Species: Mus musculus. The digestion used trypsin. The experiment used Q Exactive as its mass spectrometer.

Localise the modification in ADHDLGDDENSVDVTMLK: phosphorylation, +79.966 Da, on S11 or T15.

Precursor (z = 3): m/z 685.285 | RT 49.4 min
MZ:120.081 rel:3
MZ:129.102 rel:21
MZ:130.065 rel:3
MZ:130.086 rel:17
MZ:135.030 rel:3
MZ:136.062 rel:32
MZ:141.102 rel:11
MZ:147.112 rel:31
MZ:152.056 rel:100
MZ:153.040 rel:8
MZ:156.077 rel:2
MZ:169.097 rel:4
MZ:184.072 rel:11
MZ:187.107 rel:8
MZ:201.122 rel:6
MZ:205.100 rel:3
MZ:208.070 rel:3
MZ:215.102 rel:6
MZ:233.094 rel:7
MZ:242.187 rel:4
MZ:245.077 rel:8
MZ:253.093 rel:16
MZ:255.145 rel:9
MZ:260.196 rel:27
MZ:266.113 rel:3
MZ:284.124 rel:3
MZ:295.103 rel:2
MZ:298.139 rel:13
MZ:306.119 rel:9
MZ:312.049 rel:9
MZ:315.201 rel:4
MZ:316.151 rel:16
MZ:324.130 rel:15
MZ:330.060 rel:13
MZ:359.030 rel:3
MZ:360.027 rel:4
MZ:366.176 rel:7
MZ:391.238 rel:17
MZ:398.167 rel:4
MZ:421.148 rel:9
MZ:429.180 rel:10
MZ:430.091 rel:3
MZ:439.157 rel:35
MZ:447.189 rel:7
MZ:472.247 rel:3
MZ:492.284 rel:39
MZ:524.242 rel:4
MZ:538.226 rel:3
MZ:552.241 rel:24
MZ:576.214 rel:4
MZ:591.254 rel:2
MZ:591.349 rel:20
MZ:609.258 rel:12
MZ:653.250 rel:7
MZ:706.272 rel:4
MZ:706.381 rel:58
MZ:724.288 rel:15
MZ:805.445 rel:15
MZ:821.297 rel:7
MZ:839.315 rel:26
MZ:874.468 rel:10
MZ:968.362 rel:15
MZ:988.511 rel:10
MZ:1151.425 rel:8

So it is S11: ADHDLGDDENS[Phospho]VDVTMLK. Supporting ion data: y4 at 492.284, y5 at 591.349 and y6 at 706.381. Fit: S11, not T15.

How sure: very strong
Ion assignments:
  129.102 y1-H2O
  130.086 y1-NH3
  147.112 y1
  187.107 internal VD-CO
  201.122 internal VT
  205.100 internal TM-CO
  215.102 internal VD
  233.094 internal TM
  242.187 y2-H2O
  245.077 internal DE
  253.093 internal DH
  260.196 y2
  298.139 internal DVT-H2O
  306.119 b3-H2O
  316.151 internal DVT
  324.130 b3
  366.176 internal HDL
  391.238 y3
  421.148 b4-H2O
  439.157 b4
  447.189 internal DVTM
  492.284 y4
  524.242 a5
  552.241 b5
  576.214 b11-H3PO4++
  591.254 b6-H2O
  591.349 y5
  609.258 b6
  706.272 b7-H2O
  706.381 y6
  724.288 b7
  805.445 y7
  821.297 b8-H2O
  839.315 b8
  874.468 y8-H3PO4
  968.362 b9
  988.511 y9-H3PO4
  1151.425 b11-H3PO4